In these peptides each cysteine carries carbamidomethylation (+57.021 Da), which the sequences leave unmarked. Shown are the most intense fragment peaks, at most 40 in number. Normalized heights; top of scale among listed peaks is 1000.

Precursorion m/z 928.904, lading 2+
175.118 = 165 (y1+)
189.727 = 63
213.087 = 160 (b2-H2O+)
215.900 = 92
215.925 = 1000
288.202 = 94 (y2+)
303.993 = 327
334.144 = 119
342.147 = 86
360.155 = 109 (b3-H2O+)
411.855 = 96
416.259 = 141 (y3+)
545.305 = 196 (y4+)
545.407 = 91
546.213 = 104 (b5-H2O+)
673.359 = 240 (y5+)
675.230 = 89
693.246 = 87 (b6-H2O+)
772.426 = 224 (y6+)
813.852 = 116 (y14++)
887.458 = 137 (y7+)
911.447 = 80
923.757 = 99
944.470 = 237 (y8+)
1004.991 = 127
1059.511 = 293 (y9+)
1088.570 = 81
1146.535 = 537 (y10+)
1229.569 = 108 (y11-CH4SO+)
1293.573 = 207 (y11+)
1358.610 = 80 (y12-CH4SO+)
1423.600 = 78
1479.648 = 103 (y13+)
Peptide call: ETFGEM(ox)SDGDVQEQLR - almost certain
PTMs: oxidation on M6; Molecular formula: C75H117N21O32S; Bond coverage: 13 of 15; Measured neutral mass: 1855.793 Da; Order not shown by the fragments: E1-T2, G4-E5

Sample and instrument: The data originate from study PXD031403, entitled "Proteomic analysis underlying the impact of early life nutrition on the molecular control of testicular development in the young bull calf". The sample originates from Bos taurus. Experimental condition: material: testes parenchyma. Digestion of the proteins employed trypsin. The spectra come from Q Exactive, and fragmentation was by HCD.